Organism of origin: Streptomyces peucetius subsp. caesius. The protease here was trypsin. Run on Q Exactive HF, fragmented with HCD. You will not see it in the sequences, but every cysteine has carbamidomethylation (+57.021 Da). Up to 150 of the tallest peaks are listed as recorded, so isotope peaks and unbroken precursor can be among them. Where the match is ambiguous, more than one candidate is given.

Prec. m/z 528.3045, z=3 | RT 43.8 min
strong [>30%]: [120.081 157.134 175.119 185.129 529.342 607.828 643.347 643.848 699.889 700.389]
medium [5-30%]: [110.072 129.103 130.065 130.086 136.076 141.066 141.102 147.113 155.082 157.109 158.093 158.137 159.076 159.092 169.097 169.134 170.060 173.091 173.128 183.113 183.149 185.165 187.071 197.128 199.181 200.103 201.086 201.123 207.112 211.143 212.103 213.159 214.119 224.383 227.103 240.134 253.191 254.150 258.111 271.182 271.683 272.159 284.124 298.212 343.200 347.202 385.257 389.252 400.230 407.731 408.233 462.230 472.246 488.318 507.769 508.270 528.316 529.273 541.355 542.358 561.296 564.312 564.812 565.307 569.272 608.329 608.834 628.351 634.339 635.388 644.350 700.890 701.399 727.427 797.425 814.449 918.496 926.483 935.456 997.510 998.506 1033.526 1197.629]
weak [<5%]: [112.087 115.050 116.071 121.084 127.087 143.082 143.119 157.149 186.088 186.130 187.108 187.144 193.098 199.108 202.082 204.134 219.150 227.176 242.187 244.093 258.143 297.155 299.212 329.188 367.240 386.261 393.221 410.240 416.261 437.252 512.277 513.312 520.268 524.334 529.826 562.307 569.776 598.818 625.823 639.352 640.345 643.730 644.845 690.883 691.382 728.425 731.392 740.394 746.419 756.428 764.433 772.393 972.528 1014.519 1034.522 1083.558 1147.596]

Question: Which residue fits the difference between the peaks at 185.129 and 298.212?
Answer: Measured gap 113.083 versus residue mass 113.084: a match to leucine or isoleucine (L/I).

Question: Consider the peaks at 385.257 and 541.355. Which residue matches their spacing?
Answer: Observed difference: 156.098. Matching residue: arginine (R). Residue mass: 156.101.

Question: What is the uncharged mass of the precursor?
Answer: The m/z less the proton mass (1.00728), all multiplied by 3, is 1581.892 Da.

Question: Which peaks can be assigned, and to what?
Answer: y1 +R = 175.119, y3 +PL = 385.257, y4 +R = 541.355, y4^2 = 271.182, y7 +GTD = 814.449, y7^2 = 407.731, y9^2 +AE = 507.769, y10^2 +L = 564.312, y11^2 +S = 607.828, y12^2 +A = 643.347, y13^2 +I = 699.889, y14^2 +L = 756.428, b2 +AL = 185.129, b3 +I = 298.212, y1-H2O = 157.109, y1-NH3 = 158.093, y4-NH3 = 524.334, y5-NH3 = 639.352, y7-NH3 = 797.425, y9-NH3 = 997.510, y11-NH3 = 1197.629, y11-H2O^2 = 598.818, y12-H2O^2 = 634.339, y13-H2O^2 = 690.883, a2 = 157.134, AS-H2O internal = 141.066, AS internal = 159.076, AE-CO internal = 173.091, SL-CO internal = 173.128, SL-H2O internal = 183.113, PL-CO internal = 183.149, EG internal = 187.071, LI-CO internal = 199.181, AE internal = 201.086, SL internal = 201.123, PL internal = 211.143, LI internal = 227.176, IAS-H2O internal = 254.150, AEG internal = 258.111, IAS internal = 272.159, ASLA internal = 343.200, immonium R-NH3 = 112.087, a2 13C = 158.137, b2 13C = 186.130, y4^2 13C = 271.683, y3 13C = 386.261, y7^2 13C = 408.233, y9^2 13C = 508.270, y4 13C = 542.358, y10^2 13C = 564.812, y11^2 13C = 608.329, y11^2 13C2 = 608.834, y12^2 13C = 643.848, y12^2 13C2 = 644.350, y13-H2O^2 13C = 691.382, y13^2 13C = 700.389, y13^2 13C2 = 700.890, y9-NH3 13C = 998.506

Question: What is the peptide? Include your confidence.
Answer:
1. ALIASLAEGTDRPLR	0.99

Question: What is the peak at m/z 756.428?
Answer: m/z 756.428 is assigned as y14^2, that is, the last 14 residues (LIASLAEGTDRPLR), charge 2+.